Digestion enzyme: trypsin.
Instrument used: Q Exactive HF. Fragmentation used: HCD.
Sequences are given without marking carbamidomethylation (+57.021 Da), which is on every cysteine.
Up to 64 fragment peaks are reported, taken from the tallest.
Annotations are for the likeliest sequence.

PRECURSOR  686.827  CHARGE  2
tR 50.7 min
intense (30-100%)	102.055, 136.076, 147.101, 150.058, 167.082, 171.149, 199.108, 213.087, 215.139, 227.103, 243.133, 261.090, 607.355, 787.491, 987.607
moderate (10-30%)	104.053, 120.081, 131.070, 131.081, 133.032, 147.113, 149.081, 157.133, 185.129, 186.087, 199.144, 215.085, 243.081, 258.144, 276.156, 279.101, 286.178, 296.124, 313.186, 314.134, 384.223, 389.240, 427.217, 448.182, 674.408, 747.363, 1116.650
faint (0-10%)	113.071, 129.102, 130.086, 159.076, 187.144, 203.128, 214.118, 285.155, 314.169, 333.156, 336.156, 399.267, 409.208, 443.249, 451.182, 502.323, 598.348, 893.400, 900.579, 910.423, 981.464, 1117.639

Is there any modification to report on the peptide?
No, nothing to report.

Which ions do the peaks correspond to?
102.06 → immonium E
104.05 → immonium M
120.08 → immonium F
136.08 → immonium Y
150.06 → y1
171.15 → a2
199.14 → b2
261.09 → y2-H2O
279.10 → y2
285.16 → internal-VNA
313.19 → b3
314.17 → internal-ALE
333.16 → internal-NAF
336.16 → internal-TYA
384.22 → b4
448.18 → internal-NAFD
451.18 → internal-DTYA
747.36 → b7
893.40 → b8-NH3
910.42 → b8
981.46 → b9

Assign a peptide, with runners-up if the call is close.
VVNAFDTYALEM
ID confidence: almost certain

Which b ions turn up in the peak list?
b2, b3, b4, b7, b8 and b9.

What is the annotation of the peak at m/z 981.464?
m/z 981.464 is assigned as b9, that is, the first 9 residues (VVNAFDTYA), charge 1+.